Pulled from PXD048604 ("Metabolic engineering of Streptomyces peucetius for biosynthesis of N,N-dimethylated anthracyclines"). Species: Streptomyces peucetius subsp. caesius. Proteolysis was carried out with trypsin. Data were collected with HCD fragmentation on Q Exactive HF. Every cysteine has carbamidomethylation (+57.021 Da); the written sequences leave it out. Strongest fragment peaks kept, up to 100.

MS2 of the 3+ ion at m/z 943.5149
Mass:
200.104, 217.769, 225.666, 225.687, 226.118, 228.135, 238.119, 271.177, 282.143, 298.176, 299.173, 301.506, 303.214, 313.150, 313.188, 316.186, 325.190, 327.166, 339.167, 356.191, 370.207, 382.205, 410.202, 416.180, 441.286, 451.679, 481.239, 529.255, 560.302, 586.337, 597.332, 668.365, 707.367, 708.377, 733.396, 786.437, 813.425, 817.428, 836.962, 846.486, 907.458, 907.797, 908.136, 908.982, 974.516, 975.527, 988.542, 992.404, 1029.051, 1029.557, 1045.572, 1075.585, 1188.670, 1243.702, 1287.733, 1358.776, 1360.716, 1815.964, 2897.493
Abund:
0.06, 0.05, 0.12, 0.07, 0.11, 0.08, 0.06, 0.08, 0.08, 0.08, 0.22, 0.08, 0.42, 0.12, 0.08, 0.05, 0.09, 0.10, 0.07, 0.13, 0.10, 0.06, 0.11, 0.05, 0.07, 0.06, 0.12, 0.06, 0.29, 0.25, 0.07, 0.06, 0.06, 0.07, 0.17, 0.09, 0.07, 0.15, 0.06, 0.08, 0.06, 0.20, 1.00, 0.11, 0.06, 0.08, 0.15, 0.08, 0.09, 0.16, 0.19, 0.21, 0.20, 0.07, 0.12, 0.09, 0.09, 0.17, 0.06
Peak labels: 303.214 y2, 586.337 y5, 733.396 y6, 846.486 y7, 1075.585 y9, 1188.670 y10, 1287.733 y11, 1358.776 y12, 1815.964 y16, 299.173 b3, 356.191 b4, 597.332 b7, 668.365 b8, 282.143 b3-17, 339.167 b4-17, 271.177 a3, 200.104 internal GAA, 228.135 internal GLG, 313.188 internal LGAA, 327.166 internal TPQ
Assignment: AVQGLGAALMTPQTMAVITQIFPADKR
ID confidence: 99%
PTMs: none
Calculated mass: 2827.5088 Da
Error: +5.0 ppm
Intensity explained: 37%
Order taken from the database: A1-Q3, L5-A7, L9-T11, P12-M15, T19-Q20, P23-D25, K26-R27